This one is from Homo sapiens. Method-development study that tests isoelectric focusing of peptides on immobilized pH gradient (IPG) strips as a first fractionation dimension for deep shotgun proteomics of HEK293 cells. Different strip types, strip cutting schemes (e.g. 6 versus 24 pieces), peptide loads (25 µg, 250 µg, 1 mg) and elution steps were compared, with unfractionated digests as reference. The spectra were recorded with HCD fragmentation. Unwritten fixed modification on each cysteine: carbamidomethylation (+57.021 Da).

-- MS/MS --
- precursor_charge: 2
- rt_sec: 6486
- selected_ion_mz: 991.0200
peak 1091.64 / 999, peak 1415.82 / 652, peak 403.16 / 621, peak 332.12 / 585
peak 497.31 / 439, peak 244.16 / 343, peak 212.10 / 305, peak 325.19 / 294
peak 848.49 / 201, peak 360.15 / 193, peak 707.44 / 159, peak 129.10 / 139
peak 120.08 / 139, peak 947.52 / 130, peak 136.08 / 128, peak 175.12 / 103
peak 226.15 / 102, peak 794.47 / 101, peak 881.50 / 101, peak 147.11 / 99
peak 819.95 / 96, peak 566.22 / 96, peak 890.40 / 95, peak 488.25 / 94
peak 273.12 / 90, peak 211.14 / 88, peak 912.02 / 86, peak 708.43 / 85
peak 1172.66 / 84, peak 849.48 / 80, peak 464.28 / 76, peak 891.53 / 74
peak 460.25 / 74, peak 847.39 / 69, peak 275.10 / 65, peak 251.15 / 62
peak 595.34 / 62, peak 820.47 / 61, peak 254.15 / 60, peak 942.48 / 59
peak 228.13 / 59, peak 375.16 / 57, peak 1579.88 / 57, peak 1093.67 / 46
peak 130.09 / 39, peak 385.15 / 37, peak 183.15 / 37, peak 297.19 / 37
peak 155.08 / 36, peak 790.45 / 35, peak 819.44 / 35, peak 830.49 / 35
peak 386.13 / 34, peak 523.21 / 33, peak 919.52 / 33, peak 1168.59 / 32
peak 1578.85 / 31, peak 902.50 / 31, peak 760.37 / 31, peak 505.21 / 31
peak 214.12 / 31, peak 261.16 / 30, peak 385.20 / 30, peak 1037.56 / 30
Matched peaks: 147.11 y_1 +K | 244.16 y_2 +P | 497.31 y_5 +PGV | 707.44 y_7 +PL | 794.47 y_8 +S | 881.50 y_9 +S | 1091.64 y_11 +PL | 1415.82 y_14 +PNI | 275.10 b_3 +(carb)-SSG | 332.12 b_4 +G | 403.16 b_5 +A | 566.22 b_6 +Y | 890.40 b_9 +PNI | 129.10 y_1-H2O | 130.09 y_1-NH3 | 226.15 y_2-H2O | 385.15 b_5-H2O | 155.08 int PG | 183.15 int IP-CO | 211.14 int IP | 212.10 int PN | 228.13 int NI | 254.15 int PGV | 273.12 int SGGA | 325.19 int PNI | 375.16 int YPN | 464.28 int PLPGV | 488.25 int YPNI | 595.34 int PLSSPL | 136.08 imm. Y
Best match: (carb)-SSGGAYPNIPLSSPLPGVPK (prob. 99%)
Modifications: carbamylation on the N-terminus
Error: -3.1 ppm
Matched intensity: 73%
Protein match: Mitochondrial-processing peptidase subunit alpha (PMPCA, Q10713)